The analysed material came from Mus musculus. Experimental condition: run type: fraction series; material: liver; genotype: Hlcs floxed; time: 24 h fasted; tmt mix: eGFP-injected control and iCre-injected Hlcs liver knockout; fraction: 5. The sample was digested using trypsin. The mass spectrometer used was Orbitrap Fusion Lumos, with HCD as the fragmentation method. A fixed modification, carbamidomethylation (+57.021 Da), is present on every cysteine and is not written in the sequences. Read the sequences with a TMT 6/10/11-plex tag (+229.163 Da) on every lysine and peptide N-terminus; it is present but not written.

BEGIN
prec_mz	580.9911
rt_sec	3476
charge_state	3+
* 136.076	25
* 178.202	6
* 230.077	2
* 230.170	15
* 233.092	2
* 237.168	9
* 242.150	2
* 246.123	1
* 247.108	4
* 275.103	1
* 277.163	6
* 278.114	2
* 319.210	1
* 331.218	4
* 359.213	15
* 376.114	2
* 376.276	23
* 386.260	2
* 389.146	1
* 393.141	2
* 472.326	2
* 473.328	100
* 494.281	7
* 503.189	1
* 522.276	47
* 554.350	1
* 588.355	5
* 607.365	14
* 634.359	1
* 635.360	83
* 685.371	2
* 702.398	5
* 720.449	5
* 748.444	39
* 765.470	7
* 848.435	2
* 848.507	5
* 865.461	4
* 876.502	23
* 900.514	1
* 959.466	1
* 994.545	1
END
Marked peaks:
m/z 136.076: Imm-Y
m/z 230.077: internal ND
m/z 230.170: cleaved tag
m/z 237.168: y2²⁺
m/z 242.150: internal LQ
m/z 278.114: internal YN
m/z 331.218: a1
m/z 359.213: b1
m/z 376.276: y1
m/z 393.141: internal YND
m/z 473.328: y2
m/z 494.281: a2
m/z 522.276: b2
m/z 588.355: y3
m/z 607.365: a3
m/z 635.360: b3
m/z 685.371: y4-NH3
m/z 702.398: y4
m/z 720.449: a4
m/z 748.444: b4
m/z 848.435: y5-NH3
m/z 848.507: a5
m/z 865.461: y5
m/z 876.502: b5
Suggested sequence: EYLLQYNDPK
Match confidence: 99%
Molecular formula: C75[13C]8H127N15[15N]2O23 | Precursor mass error: +0.9 ppm | Bonds covered: 9 of 9 | Protein: NADH dehydrogenase [ubiquinone] 1 beta subcomplex subunit 4 (Ndufb4, Q9CQC7) | Position in protein: 46-55 | Protein's organism: Mus musculus | Order not fixed by the main ion series: none